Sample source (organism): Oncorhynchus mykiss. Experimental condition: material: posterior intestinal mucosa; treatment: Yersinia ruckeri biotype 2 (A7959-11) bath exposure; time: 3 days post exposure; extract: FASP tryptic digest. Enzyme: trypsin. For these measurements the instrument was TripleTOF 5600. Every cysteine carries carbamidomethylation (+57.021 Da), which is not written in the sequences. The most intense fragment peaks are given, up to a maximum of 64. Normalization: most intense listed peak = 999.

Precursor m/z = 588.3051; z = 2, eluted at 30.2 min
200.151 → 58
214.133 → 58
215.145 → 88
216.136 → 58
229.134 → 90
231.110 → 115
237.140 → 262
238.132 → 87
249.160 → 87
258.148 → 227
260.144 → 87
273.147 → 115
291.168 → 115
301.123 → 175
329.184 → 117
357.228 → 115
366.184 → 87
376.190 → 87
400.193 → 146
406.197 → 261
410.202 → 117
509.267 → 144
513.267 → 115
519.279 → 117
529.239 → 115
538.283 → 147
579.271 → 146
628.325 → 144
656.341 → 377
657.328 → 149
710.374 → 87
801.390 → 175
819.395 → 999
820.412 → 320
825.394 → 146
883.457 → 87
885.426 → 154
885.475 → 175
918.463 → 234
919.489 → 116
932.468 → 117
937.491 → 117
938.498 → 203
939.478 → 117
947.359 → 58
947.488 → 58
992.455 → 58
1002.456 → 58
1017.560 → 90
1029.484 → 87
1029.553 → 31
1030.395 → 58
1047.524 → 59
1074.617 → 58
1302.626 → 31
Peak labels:
819.395 y7
656.341 y6
406.197 y4
918.463 y8
258.148 b3
801.390 y7-H2O
657.328 b6
509.267 y9++
410.202 y7++
519.279 y5
291.168 y3
529.239 internal YHID
260.144 y5++
1029.484 b10
216.136 y2-H2O
Call: TGVVYHIDGSK, firm, 99%
Mods: none
Elemental formula: C52H82N14O17
Monoisotopic mass: 1174.5982 Da
Bonds covered: 8 of 10
Neutral mass: 1174.596 Da
Order not shown by the fragments: T1-G2, G9-S10